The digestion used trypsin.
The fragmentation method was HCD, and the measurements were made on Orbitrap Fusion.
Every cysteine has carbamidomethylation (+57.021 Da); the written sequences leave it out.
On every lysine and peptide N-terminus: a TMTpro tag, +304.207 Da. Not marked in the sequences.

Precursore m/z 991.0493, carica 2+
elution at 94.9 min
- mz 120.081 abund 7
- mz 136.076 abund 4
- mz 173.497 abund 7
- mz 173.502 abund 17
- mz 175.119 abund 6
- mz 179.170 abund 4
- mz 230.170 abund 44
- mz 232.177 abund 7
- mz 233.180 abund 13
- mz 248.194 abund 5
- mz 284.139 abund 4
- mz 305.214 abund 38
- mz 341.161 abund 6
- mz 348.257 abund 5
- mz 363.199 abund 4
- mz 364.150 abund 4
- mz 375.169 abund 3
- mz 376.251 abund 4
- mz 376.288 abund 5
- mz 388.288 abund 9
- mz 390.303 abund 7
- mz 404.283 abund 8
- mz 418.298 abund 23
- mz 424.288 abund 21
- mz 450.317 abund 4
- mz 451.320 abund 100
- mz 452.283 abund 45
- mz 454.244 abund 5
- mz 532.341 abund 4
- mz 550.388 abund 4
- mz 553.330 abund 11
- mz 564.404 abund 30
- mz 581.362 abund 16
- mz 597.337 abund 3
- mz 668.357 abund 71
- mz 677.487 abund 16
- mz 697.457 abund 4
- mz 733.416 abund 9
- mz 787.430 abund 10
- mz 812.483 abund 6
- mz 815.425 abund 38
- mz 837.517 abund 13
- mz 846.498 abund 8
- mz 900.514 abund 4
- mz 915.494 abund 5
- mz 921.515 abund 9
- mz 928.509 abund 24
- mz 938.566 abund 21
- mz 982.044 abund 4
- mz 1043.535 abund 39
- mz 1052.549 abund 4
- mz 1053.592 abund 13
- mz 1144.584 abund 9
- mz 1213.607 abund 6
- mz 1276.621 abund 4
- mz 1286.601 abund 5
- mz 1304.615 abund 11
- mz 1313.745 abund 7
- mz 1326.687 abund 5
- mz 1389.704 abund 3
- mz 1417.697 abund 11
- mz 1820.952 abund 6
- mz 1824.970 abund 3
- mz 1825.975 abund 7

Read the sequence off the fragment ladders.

Precursor (2+) at m/z 991.0493: neutral mass 1980.084 Da.

Reading from the C-terminal end, the y series starts at water plus a proton (19.018):
y1 451.320: +432.302 = K(+304.21)
y2 564.404: +113.084 = L/I
y3 677.487: +113.083 = L/I
y4 837.517: +160.030 = C(+57.02)
y5 938.566: +101.049 = T
y6 1053.592: +115.026 = D
y8 1313.745: +260.153 = a gap (could be F + L/I, in either order)
The gap from the last y ion to the whole peptide (MH+) is 667.35, which corresponds to an unresolved gap

b ions: N-terminus first, starting mass one proton (1.007):
b1 452.283: +451.276 = F with the terminal +304.21
b2 553.330: +101.047 = T
b3 668.357: +115.027 = D
b4 815.425: +147.068 = F
b5 928.509: +113.084 = L/I
b6 1043.535: +115.026 = D
b7 1144.584: +101.049 = T
b8 1304.615: +160.031 = C(+57.02)
b9 1417.697: +113.082 = L/I
Interval from the last b ion to the full peptide (MH+ less H2O): 545.38 = a gap (could be K(+304.21) + L/I, in either order)

The matching sequence is FTDFIDTCLIK, which has a calculated mass of 1980.089 Da. Note that the steps do not separate L from I.

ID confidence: confident, 99%
Fragment annotation:
451.320,y1
668.357,b3
452.283,b1
1043.535,b6
305.214,whole tag
815.425,b4
564.404,y2
928.509,b5
938.566,y5
424.288,a1
677.487,y3
1053.592,y6
837.517,y4
1304.615,b8
1417.697,b9
553.330,b2
787.430,a4
1144.584,b7
120.081,immonium F
1313.745,y8
1286.601,b8-H2O
982.044,precursor-H2O++
1276.621,a8
900.514,a5
364.150,int(TDF)
375.169,int(TCL)
1389.704,a9